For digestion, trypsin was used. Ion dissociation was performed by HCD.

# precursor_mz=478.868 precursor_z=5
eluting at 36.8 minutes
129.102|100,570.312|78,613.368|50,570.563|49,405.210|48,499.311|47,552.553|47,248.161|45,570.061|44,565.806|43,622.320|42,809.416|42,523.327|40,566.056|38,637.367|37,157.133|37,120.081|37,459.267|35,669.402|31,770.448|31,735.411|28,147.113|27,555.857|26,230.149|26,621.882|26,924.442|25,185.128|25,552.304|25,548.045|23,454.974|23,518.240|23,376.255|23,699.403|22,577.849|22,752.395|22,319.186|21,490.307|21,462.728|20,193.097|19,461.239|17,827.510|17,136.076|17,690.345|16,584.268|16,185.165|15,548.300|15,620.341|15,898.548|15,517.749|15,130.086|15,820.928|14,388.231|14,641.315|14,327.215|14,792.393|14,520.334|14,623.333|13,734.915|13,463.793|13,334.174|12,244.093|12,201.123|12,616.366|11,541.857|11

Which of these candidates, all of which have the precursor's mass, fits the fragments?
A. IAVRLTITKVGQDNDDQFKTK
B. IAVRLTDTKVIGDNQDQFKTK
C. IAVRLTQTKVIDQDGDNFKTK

C: IAVRLTQTKVIDQDGDNFKTK. Matched b and y fragment ions: 6 for A, 6 for B and 16 for C.

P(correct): 99%
Matched peaks: 120.081 -> imm(F), 129.102 -> y1-H2O, 130.086 -> y1-NH3, 147.113 -> y1, 157.133 -> a2, 185.128 -> b2, 230.149 -> y2-H2O, 248.161 -> y2, 319.186 -> y5²⁺, 327.215 -> int AVR, 376.255 -> y3, 405.210 -> y7²⁺, 462.728 -> y8²⁺, 517.749 -> y9-H2O²⁺, 518.240 -> y9-NH3²⁺, 523.327 -> y4, 555.857 -> b10²⁺, 584.268 -> y10²⁺, 620.341 -> y5-NH3, 623.333 -> b17³⁺, 637.367 -> y5, 690.345 -> y12²⁺, 752.395 -> y6, 792.393 -> y7-NH3, 809.416 -> y7, 924.442 -> y8